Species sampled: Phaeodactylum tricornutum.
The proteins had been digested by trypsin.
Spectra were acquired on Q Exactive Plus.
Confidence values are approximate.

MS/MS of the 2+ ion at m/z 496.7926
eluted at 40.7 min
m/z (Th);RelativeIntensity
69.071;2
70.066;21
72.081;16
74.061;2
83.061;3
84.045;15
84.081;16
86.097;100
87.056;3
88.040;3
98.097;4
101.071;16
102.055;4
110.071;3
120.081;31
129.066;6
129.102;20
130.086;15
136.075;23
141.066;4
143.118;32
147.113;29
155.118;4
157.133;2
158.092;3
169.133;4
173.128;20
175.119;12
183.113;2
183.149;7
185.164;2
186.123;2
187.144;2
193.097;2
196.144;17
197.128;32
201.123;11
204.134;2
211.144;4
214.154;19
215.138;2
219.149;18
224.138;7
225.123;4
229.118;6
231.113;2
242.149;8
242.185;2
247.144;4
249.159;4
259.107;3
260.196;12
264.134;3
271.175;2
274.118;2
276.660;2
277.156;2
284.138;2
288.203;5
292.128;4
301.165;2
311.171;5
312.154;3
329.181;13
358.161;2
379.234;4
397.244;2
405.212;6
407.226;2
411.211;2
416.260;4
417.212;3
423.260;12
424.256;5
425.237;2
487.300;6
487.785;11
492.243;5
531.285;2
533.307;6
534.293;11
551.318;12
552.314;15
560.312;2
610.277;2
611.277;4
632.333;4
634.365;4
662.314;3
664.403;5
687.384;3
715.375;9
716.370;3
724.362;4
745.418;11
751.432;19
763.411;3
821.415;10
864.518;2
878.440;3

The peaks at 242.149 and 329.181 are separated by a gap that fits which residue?
The difference is 87.032, which corresponds to serine (S), residue mass 87.032.

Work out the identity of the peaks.
- y1, 147.113
- y2, 260.196
- y3, 423.260
- y4, 551.318
- y5, 664.403
- y6, 751.432
- y7, 864.518
- b2, 242.149
- b3, 329.181
- y1-18, 129.102
- y1-17, 130.086
- y2-18, 242.185
- y4-18, 533.307
- y4-17, 534.293
- b2-18, 224.138
- b2-17, 225.123
- b3-18, 311.171
- b3-17, 312.154
- b4-18, 424.256
- b4-17, 425.237
- b5-18, 552.314
- b6-18, 715.375
- a1, 101.071
- a2, 214.154
- prec-18(2+), 487.785
- int(LS-28), 173.128
- int(LS-18), 183.113
- int(LS), 201.123
- int(YL-28), 249.159
- int(QY-28), 264.134
- int(YL), 277.156
- int(QY), 292.128
- int(IQY), 405.212
- int(SIQY), 492.243
- immonium Q-17, 84.045
- immonium K-17, 84.081
- immonium L/I, 86.097
- immonium Y, 136.075

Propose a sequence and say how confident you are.
QLSIQYLK
Match probability: 99%

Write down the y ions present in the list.
y1, y2, y3, y4, y5, y6 and y7.

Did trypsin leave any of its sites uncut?
No missed cleavages.